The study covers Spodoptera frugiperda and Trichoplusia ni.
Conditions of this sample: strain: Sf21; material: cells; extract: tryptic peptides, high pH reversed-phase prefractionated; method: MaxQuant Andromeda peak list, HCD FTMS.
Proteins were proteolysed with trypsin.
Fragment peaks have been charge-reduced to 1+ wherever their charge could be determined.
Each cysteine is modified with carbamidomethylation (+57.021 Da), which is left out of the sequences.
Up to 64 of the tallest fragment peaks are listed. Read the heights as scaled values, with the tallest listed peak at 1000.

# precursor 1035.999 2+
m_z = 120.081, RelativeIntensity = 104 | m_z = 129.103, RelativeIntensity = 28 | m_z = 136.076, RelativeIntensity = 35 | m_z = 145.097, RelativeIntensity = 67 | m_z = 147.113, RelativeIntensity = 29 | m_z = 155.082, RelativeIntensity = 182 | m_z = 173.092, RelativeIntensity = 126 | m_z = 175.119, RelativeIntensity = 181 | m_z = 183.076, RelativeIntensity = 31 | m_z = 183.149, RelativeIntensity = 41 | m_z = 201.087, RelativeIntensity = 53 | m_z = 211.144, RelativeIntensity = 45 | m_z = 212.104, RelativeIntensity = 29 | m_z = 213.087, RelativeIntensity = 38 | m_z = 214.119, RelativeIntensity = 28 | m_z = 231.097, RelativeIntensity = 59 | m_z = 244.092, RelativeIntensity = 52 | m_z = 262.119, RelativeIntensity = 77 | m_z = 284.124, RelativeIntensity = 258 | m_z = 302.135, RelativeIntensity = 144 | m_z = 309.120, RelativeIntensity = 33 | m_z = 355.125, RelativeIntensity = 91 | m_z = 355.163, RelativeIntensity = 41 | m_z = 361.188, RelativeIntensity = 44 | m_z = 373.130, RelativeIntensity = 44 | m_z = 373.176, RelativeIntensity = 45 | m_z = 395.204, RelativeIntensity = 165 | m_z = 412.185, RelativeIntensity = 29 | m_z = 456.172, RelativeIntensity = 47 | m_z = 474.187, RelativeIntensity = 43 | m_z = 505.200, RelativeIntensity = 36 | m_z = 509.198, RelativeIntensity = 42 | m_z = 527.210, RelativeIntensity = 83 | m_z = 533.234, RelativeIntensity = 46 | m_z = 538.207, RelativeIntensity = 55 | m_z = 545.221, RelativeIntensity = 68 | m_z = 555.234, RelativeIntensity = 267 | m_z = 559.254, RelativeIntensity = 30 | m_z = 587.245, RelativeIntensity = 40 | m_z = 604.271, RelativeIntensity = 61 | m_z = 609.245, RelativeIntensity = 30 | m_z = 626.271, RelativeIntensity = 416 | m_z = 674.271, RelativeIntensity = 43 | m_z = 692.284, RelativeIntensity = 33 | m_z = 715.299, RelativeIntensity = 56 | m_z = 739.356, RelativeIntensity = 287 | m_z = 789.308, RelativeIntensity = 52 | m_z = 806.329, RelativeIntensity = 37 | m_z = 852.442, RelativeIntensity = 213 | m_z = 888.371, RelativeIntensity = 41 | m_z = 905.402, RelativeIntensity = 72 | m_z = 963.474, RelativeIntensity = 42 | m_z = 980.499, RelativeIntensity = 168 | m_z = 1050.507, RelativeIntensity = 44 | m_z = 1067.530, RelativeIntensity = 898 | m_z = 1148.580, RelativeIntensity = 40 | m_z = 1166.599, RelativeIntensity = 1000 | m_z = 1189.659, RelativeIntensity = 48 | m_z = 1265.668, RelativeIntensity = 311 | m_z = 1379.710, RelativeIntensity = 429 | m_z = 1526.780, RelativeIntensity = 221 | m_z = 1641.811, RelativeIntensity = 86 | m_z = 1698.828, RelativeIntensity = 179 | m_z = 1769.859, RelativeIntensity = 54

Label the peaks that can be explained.
175.119 (y1 +R) | 395.204 (y3 +GY) | 555.234 (y4 +C) | 626.271 (y5 +A) | 739.356 (y6 +L) | 852.442 (y7 +L) | 980.499 (y8 +Q) | 1067.530 (y9 +S) | 1166.599 (y10 +V) | 1265.668 (y11 +V) | 1379.710 (y12 +N) | 1526.780 (y13 +F) | 1641.811 (y14 +D) | 1698.828 (y15 +G) | 1769.859 (y16 +A) | 173.092 (b2 +AT) | 302.135 (b3 +E) | 373.176 (b4 +A) | 545.221 (b6 +GD) | 692.284 (b7 +F) | 806.329 (b8 +N) | 905.402 (b9 +V) | 538.207 (y4-NH3) | 609.245 (y5-NH3) | 963.474 (y8-NH3) | 1050.507 (y9-NH3) | 1148.580 (y10-H2O) | 155.082 (b2-H2O) | 284.124 (b3-H2O) | 355.163 (b4-H2O) | 412.185 (b5-H2O) | 527.210 (b6-H2O) | 789.308 (b8-NH3) | 888.371 (b9-NH3) | 145.097 (a2) | 183.076 (int EA-H2O) | 201.087 (int EA) | 213.087 (int TE-H2O) | 214.119 (int NV) | 231.097 (int TE) | 244.092 (int AGD) | 262.119 (int FN) | 361.188 (int FNV) | 120.081 (F immonium) | 136.076 (Y immonium)

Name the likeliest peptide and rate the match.
ATEAGDFNVVSQLLACGYR
P(correct): 0.99

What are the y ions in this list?
y1, y3, y4, y5, y6, y7, y8, y9, y10, y11, y12, y13, y14, y15 and y16.